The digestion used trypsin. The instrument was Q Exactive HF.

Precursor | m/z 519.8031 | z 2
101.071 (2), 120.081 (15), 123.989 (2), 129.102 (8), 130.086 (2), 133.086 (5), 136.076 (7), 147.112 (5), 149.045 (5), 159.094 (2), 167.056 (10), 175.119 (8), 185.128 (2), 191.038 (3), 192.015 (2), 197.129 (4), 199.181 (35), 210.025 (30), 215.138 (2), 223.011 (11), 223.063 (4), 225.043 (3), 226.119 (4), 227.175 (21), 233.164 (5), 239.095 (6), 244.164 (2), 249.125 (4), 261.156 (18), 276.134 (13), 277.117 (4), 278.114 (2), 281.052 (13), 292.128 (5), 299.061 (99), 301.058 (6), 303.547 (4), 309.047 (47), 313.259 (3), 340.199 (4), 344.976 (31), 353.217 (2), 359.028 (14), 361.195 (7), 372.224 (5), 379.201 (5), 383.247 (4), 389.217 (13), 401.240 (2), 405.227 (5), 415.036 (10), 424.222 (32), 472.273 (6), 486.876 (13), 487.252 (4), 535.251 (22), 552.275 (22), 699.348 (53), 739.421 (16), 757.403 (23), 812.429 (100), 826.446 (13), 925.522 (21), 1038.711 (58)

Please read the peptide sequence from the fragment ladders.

Precursor m/z = 519.8031, charge = 2+, neutral mass = 1037.592 Da.

y ladder from the C-terminus, baseline water + proton = 19.018:
y1 147.112: +128.094 = K
y2 261.156: +114.044 = N
y3 424.222: +163.066 = Y
y4 552.275: +128.053 = Q
y5 699.348: +147.073 = F
y6 812.429: +113.081 = L/I
y7 925.522: +113.093 = L/I
MH+ - last y ion: 113.08 = L/I

The peptide in the match is ILLFQYNK, at 1037.591 Da by calculation. The steps do not tell L from I, so the letters chosen there are not shown by the ladders.

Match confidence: 99%
Interpreted peaks: 101.071 (immonium Q); 120.081 (immonium F); 129.102 (y1-H2O); 130.086 (y1-NH3); 136.076 (immonium Y); 147.112 (y1); 199.181 (a2); 227.175 (b2); 261.156 (y2); 389.217 (int LFQ); 424.222 (y3); 535.251 (y4-NH3); 552.275 (y4); 699.348 (y5); 812.429 (y6); 925.522 (y7)